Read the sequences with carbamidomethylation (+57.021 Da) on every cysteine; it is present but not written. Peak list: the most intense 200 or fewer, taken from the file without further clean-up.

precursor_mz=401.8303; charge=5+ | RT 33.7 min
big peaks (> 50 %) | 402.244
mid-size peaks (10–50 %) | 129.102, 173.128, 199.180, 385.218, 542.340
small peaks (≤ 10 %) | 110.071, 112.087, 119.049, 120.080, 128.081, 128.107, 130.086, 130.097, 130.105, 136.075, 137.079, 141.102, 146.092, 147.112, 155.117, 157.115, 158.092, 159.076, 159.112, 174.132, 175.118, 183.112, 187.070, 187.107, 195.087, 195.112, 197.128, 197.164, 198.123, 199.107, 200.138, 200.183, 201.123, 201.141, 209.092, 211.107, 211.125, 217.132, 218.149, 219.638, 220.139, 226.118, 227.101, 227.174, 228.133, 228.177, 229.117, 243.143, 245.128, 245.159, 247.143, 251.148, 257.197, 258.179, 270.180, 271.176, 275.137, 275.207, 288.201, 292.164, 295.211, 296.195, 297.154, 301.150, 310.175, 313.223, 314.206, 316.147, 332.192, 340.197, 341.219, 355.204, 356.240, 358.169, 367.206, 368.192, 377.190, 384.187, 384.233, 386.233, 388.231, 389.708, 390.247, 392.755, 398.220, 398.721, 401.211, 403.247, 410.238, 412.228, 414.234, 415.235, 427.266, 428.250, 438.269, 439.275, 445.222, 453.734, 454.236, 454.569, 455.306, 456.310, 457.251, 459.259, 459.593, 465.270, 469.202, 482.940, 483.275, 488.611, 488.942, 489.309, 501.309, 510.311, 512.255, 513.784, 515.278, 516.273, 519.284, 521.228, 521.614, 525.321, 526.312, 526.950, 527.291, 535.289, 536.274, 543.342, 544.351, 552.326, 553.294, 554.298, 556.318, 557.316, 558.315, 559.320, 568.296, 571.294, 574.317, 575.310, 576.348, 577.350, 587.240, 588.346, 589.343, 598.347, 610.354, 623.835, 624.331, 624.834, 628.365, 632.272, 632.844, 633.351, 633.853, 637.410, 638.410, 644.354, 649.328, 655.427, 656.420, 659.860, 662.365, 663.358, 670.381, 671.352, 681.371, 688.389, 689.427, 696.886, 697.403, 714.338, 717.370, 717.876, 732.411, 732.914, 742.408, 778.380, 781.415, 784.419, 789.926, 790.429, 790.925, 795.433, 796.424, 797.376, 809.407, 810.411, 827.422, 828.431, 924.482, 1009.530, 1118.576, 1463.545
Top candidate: IISLDAKLNLENKDYKK
Confidence: confident
Modifications: none
Calculated mass: 2004.1255 Da
Precursor error: -5.2 ppm
Backbone bonds with an ion: 12 of 16
Organism: Homo sapiens
Neutral mass: 2004.115 Da
Annotation: 199.180 a2 | 129.102 y1-H2O | 227.174 b2 | 219.638 y3(2+) | 200.183 a2 iso1 | 136.075 Y immonium | 130.086 y1-NH3 | 147.112 y1 | 438.269 y3 | 632.844 y10(2+) | 296.195 b3-H2O | 553.294 y4 | 398.220 y6(2+) | 428.250 internal-LDAK | 275.207 y2 | 316.147 internal-SLD | 314.206 b3 | 228.177 b2 iso1 | 633.351 y10(2+) iso1 | 624.331 y10-NH3(2+) | 130.105 y1-H2O iso1 | 790.429 y13(2+) iso1 | 220.139 y3(2+) iso1 | 795.433 y6 | 623.835 y10-H2O(2+) | 488.611 y12(3+) | 789.926 y13(2+) | 358.169 internal-NKD | 389.708 y6-NH3(2+) | 790.925 y13(2+) iso2 | 257.197 y2-H2O | 488.942 y12(3+) iso1 | 633.853 y10(2+) iso2 | 454.236 y7-H2O(2+) iso1 | 535.289 y4-H2O | 453.734 y7-H2O(2+) | 554.298 y4 iso1 | 211.125 y3-NH3(2+) | 732.411 y12(2+) | 732.914 y12(2+) iso1 | 332.192 y5-H2O(2+) | 439.275 y3 iso1 | 924.482 y7 | 137.079 Y immonium iso1 | 341.219 internal-LNL | 519.284 y8(2+) | 427.266 internal-AKLN | 781.415 y13-NH3(2+) | 398.721 y6(2+) iso1 | 313.223 internal-AKL | 526.950 y13(3+) | 624.834 y10-NH3(2+) iso1 | 536.274 y4-NH3 | 258.179 y2-NH3

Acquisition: The sample is from Homo sapiens. The digesting enzyme was trypsin. Fragmentation by HCD.